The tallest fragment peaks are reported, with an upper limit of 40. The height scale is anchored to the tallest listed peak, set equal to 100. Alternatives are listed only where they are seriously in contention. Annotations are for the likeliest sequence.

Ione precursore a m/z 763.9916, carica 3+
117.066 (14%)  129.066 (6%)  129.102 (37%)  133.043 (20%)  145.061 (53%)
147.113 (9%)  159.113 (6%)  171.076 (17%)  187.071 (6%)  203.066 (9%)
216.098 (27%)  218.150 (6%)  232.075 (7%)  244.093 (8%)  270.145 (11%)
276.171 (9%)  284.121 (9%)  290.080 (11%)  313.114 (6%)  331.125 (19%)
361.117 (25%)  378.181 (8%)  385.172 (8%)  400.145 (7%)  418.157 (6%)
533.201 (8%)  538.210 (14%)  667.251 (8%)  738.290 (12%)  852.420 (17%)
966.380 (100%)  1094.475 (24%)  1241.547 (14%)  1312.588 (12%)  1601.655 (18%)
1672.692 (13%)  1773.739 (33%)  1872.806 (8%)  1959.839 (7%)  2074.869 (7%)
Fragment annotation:
  147.11 y1
  218.15 y2
  378.18 y3
  538.21 y4
  667.25 y5
  738.29 y6
  966.38 y8
  1094.48 y9
  1241.55 y10
  1312.59 y11
  1601.66 y13
  1672.69 y14
  1773.74 y15
  1872.81 y16
  1959.84 y17
  2074.87 y18
  145.06 b2
  216.10 b3
  331.13 b4
  418.16 b5
  129.10 y1-H2O
  313.11 b4-H2O
  400.15 b5-H2O
  117.07 a2
  129.07 internal GA
  187.07 internal AD
  203.07 internal DS
  232.08 internal AC(+57.02)
  244.09 internal GAD
  276.17 internal FK
  290.08 internal C(+57.02)E
  361.12 internal AC(+57.02)E
  133.04 C(cam) immonium
First choice: SGADSVTAC(+57.02)EAFKPMAEC(+57.02)C(+57.02)AK (very high, 99%)
Modified residues: carbamidomethylation on C9, carbamidomethylation on C18 and carbamidomethylation on C19
Calculated mass: 2288.9534 Da
Error: -0.2 ppm
Explained intensity: 88%
Order taken from the database: S1-G2, C9-E10, P14-M15

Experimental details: Species listed for the study: Spodoptera frugiperda and Trichoplusia ni. Experimental condition: strain: Sf21; material: cells; extract: tryptic peptides, high pH reversed-phase prefractionated; method: MaxQuant Andromeda peak list, HCD FTMS. The protease here was trypsin. The software merged each recognised isotope cluster into one peak at charge 1.